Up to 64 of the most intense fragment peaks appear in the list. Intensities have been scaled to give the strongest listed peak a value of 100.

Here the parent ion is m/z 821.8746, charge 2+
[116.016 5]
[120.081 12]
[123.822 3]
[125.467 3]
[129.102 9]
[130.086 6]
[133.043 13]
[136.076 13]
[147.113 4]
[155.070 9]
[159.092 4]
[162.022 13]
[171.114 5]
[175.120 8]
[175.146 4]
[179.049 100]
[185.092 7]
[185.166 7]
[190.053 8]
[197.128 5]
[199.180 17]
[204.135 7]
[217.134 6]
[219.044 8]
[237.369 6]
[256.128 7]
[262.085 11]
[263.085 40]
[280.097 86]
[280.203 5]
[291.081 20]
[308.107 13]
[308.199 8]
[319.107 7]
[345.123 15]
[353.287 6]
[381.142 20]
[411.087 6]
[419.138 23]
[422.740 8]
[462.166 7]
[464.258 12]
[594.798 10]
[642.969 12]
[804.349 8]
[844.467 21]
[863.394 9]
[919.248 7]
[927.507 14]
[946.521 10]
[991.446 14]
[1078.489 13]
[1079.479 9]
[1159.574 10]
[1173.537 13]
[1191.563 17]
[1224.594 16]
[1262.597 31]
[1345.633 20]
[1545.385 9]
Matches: {"C[Pyro-carbamidomethyl]FQPPIHQSLATTC[Carbamidomethyl]": 0.75}
Neutral mass: 1641.735 Da
Labelled peaks:
ion	m/z
y1	179.049
y2	280.097
a2	263.085
b11	1262.597
b3	419.138
b12-H2O	1345.633
b2	291.081
y3	381.142
b10	1191.563
y11	1224.594
b8	991.446
C(cam) immonium	133.043
b9	1078.489
b10-H2O	1173.537
F immonium	120.081
y2-H2O	262.085
b7	863.394
internal-PPI	308.199
a1	116.016

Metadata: Organism(s): Mus musculus. Sample details: material: brain tryptic digest; dose: 100 ng peptide injected. Digestion of the proteins employed trypsin. Spectra were acquired by HCD fragmentation; the instrument was Q Exactive.